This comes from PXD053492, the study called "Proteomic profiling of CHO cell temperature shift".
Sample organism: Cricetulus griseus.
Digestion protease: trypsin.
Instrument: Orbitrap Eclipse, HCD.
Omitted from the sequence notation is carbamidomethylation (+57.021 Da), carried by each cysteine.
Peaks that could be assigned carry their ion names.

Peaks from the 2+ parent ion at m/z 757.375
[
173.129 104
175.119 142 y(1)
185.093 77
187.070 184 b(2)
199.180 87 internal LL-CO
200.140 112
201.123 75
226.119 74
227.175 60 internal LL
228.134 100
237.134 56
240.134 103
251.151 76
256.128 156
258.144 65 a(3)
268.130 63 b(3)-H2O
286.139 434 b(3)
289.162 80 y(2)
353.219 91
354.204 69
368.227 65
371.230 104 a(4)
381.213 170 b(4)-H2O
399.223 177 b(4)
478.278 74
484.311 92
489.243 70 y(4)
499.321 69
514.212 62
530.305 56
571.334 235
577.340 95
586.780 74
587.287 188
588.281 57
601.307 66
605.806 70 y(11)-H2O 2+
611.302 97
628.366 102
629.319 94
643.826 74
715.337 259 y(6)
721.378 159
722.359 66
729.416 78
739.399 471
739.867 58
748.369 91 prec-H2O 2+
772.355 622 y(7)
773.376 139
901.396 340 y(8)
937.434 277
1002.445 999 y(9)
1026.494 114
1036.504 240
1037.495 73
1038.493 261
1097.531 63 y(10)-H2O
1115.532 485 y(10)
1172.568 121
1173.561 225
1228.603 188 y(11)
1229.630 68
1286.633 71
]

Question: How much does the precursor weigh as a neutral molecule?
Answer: Neutral mass = 2 × (m/z − 1.00728) = 1512.735 Da.

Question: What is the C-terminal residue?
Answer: Residue: arginine (R).

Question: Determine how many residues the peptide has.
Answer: Residues: 14.

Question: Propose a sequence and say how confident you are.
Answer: EGVLLTEGPEAENR (very high, 99%)
Looks chimeric with: NLLHVTDTGVGMTR, charge 2, m/z 757.40; its peaks: b(2) 228.13, b(4) 478.28, b(5) 577.34, y(9) 937.43, y(10) 1036.50, y(11) 1173.56